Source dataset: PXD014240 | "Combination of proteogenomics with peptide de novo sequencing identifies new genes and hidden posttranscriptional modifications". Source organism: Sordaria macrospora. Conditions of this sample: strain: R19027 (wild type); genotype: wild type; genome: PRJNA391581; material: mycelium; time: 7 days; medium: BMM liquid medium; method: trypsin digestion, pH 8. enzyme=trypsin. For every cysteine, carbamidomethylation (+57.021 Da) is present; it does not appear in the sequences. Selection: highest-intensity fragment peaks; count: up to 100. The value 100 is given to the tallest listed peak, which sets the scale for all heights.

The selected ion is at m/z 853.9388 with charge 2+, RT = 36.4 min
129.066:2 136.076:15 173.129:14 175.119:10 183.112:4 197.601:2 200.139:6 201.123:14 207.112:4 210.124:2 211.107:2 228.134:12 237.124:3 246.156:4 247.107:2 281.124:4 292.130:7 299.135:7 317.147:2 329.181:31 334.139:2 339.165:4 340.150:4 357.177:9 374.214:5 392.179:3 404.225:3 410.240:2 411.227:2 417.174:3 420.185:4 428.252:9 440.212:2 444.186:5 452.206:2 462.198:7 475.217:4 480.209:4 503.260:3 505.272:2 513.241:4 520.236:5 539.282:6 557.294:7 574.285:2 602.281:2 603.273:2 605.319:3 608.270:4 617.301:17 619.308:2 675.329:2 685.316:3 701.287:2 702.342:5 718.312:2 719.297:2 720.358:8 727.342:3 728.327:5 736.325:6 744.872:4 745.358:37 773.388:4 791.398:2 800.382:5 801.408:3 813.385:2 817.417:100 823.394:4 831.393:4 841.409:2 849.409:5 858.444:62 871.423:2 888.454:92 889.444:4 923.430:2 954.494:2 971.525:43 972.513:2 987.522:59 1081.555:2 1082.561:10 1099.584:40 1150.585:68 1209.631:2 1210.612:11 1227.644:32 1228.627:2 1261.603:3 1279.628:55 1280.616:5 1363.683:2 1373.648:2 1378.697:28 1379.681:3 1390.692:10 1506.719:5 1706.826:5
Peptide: TVQVEYVAPNTTTQR
Confidence in the match: almost certain, 99%
Mods: none
Theoretical neutral mass: 1705.8635 Da
Intensity explained: 56%
Bonds covered: 11 of 14
Protein match: non-specific serine/threonine protein kinase (SMACR_00192, A0A8S9A5J2)
Residues: 688-702
Species: Sordaria macrospora
Precursor neutral mass: 1705.863 Da
Fragment annotation: 136.076 is imm. Y, 173.129 is a(2), 175.119 is y(1), 183.112 is b(2)-H2O, 200.139 is int. VQ-CO, 201.123 is b(2), 228.134 is int. VQ, 329.181 is b(3), 339.165 is int. QVE-H2O, 357.177 is int. QVE, 392.179 is int. VEY, 404.225 is y(3), 410.240 is b(4)-H2O, 411.227 is b(4)-NH3, 428.252 is b(4), 505.272 is y(4), 539.282 is b(5)-H2O, 557.294 is b(5), 702.342 is b(6)-H2O, 720.358 is b(6), 744.872 is y(13)-H2O++, 801.408 is b(7)-H2O, 817.417 is y(7), 871.423 is y(8)-NH3, 888.454 is y(8), 987.522 is b(9), 1150.585 is y(10), 1279.628 is y(11), 1378.697 is y(12)
Probable second peptide in the scan: AGSTYQQIIQNEQAR, 2+, precursor 853.93. Ions: 129.066 is b(2), 246.156 is y(2), 317.147 is b(4), 374.214 is y(3), 480.209 is b(5), 503.260 is y(4), 608.270 is b(6), 617.301 is y(5), 736.325 is b(7), 745.358 is y(6), 849.409 is b(8), 858.444 is y(7), 971.525 is y(8), 1099.584 is y(9), 1227.644 is y(10)